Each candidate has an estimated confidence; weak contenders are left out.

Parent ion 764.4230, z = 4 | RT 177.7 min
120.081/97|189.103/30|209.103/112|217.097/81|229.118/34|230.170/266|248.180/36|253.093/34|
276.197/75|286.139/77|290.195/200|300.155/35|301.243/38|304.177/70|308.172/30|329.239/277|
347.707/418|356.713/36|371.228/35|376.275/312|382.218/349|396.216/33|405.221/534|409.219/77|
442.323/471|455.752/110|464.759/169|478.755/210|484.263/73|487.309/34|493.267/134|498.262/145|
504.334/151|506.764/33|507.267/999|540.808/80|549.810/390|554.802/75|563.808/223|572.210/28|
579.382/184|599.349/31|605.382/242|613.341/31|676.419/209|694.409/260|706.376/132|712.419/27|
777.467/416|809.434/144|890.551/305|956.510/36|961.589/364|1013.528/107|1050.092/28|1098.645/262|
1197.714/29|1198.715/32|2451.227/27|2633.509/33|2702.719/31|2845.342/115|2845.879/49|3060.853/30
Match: (tmt)-VIHDN(deam)FGIVEGLMTTVHAITATQK(tmt)
Confidence: 0.99
PTMs: a TMT 6/10/11-plex tag on the N-terminus, deamidation on N5 and a TMT 6/10/11-plex tag on K24 | Monoisotopic mass: 3053.6625 Da | Precursor mass error: +0.1 ppm | Explained intensity: 79% | Bond coverage: 19 of 23 | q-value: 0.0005 | Species: Homo sapiens | Observed mass: 3053.663 Da
Fragment assignments: 376.275 -> y1 | 504.334 -> y2 | 605.382 -> y3 | 676.419 -> y4 | 777.467 -> y5 | 890.551 -> y6 | 961.589 -> y7 | 1098.645 -> y8 | 1197.714 -> y9 | 1050.092 -> y18^2 | 329.239 -> b1 | 442.323 -> b2 | 579.382 -> b3 | 290.195 -> b3^2 | 694.409 -> b4 | 347.707 -> b4^2 | 809.434 -> b5 | 405.221 -> b5^2 | 956.510 -> b6 | 478.755 -> b6^2 | 1013.528 -> b7 | 507.267 -> b7^2 | 563.808 -> b8^2 | 613.341 -> b9^2 | 706.376 -> b11^2 | 487.309 -> y2-NH3 | 396.216 -> b5-H2O^2 | 498.262 -> b7-H2O^2 | 554.802 -> b8-H2O^2 | 301.243 -> a1 | 209.103 -> int(HA) | 229.118 -> int(VE) | 253.093 -> int(HD) | 286.139 -> int(VEG) | 300.155 -> int(EGL) | 308.172 -> int(VHA) | 409.219 -> int(TVHA) | 120.081 -> F immonium | 230.170 -> tag ion | 1198.715 -> y9+i

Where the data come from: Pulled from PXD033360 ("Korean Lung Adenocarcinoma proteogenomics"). The sample derives from Homo sapiens. Sample details: material: lung tissue; clinical group: never-smoker lung adenocarcinoma without EGFR or ALK alteration; extract: tryptic peptides, high-pH reversed-phase fraction, global proteome; fraction: 23. The proteins were cleaved with trypsin. The measurements used Q Exactive as the mass spectrometer and HCD for fragmentation.